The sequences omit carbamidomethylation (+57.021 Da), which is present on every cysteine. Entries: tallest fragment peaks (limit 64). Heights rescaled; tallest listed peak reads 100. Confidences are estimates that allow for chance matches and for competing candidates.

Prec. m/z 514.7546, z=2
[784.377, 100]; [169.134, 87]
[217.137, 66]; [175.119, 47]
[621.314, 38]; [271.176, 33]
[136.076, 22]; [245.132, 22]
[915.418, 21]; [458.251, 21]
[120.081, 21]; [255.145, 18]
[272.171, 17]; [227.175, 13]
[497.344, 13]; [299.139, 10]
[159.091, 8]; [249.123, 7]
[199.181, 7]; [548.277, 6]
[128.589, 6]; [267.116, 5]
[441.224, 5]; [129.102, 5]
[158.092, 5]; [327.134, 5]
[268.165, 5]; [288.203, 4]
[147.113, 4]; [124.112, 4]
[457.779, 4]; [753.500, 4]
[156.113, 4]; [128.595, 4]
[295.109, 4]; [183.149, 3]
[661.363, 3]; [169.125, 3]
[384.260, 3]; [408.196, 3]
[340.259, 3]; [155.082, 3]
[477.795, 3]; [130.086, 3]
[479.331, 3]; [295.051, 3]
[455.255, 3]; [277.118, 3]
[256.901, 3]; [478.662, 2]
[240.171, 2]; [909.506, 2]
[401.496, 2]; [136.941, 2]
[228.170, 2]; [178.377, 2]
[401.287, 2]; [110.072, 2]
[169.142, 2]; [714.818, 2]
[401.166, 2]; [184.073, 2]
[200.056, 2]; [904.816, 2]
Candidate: LMYYWPR
Reliability: 99%
Formula: C51H69N11O10S; Calculated mass: 1027.4950 Da; Explained intensity: 58%; Backbone bonds with an ion: 6 of 6; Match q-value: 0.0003; Protein: Cytochrome c oxidase assembly factor 3 (A0A0F7SNC2); Taxon: Phaffia rhodozyma; Stretches of unproven order: none
Ions assigned: 784.377 y5, 217.137 a2, 175.119 y1, 621.314 y4, 136.076 imm(Y), 245.132 b2, 915.418 y6, 458.251 y3, 255.145 y2-NH3, 272.171 y2, 299.139 int YY-CO, 159.091 imm(W), 267.116 int MY-CO, 441.224 y3-NH3, 158.092 y1-NH3, 327.134 int YY, 295.109 int MY, 408.196 b3

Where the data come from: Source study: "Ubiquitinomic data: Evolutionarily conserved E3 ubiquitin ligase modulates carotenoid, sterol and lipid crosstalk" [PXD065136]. Organism: Phaffia rhodozyma. The proteins underwent trypsin digestion. Recorded with HCD fragmentation (instrument: Q Exactive HF-X).